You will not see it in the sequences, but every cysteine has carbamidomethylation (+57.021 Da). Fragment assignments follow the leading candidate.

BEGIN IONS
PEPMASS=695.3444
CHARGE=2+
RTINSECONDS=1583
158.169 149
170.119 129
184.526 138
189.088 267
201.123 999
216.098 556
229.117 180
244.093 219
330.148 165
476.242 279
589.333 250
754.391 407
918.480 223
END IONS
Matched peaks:
  476.242 y4
  589.333 y5
  918.480 y8
  229.117 b2
  201.123 a2
  216.098 NT internal
  244.093 NE internal
Call: DINETDIINTNK, 90%
PTMs: none
Molecular formula: C57H96N16O24
Calculated mass: 1388.6783 Da
Explained intensity: 68%
Residues the ladder does not order: D1-I2, N3-E4, T5-I7, N9-K12

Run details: Experimental condition: organism: Plasmodium falciparum. Peptides were produced with trypsin as the protease. The technique used to fragment the peptides was HCD.